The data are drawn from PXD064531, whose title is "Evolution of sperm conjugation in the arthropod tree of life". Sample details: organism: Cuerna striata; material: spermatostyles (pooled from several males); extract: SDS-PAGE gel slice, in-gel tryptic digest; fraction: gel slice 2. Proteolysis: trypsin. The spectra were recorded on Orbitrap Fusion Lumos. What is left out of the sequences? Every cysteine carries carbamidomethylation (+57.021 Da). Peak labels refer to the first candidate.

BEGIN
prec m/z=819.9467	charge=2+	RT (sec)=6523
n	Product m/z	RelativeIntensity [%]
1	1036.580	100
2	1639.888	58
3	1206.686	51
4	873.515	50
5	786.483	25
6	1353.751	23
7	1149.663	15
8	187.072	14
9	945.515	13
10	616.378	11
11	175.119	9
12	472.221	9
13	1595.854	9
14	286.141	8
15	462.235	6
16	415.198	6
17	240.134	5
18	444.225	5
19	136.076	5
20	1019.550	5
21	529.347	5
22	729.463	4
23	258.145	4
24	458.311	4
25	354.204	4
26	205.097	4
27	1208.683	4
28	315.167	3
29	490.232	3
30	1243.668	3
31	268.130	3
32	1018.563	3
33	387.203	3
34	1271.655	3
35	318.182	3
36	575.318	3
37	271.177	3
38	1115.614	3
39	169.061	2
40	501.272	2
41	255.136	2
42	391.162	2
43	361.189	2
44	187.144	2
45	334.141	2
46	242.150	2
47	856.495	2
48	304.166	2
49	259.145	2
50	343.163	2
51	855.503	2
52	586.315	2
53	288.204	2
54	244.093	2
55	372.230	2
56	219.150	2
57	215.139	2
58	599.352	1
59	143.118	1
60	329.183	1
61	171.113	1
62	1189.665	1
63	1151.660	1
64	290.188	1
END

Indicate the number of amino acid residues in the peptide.
Its length is 16 residues.

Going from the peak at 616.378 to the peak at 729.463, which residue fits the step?
The observed gap, 113.085, agrees with the residue mass of leucine or isoleucine (L/I), 113.084.

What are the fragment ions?
175.12 y1 +R, 288.20 y2 +L, 458.31 y4 +GL, 529.35 y5 +A, 616.38 y6 +S, 729.46 y7 +L, 786.48 y8 +G, 873.52 y9 +S, 1036.58 y10 +Y, 1149.66 y11 +I, 1206.69 y12 +G, 1353.75 y13 +F, 187.07 b2 +EG, 286.14 b3 +V, 490.23 b5 +FG, 271.18 y2-NH3, 599.35 y6-NH3, 855.50 y9-H2O, 856.50 y9-NH3, 1018.56 y10-H2O, 1019.55 y10-NH3, 1189.67 y12-NH3, 169.06 b2-H2O, 268.13 b3-H2O, 415.20 b4-H2O, 472.22 b5-H2O, 258.15 a3, 462.24 a5, 143.12 int. GI-CO, 171.11 int. GI, 205.10 int. FG, 242.15 int. AGL, 304.17 int. GVF, 318.18 int. FGI, 329.18 int. GLSA, 361.19 int. GVFG, 136.08 Imm-Y

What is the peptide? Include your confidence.
EGVFGIYSGLSAGLLR
Estimated probability: 0.99

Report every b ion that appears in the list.
b2, b3 and b5.

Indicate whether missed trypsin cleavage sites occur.
Missed sites: 0.

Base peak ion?
Ion y10 is the peak at m/z 1036.580: the last 10 residues (YSGLSAGLLR), charge 1+.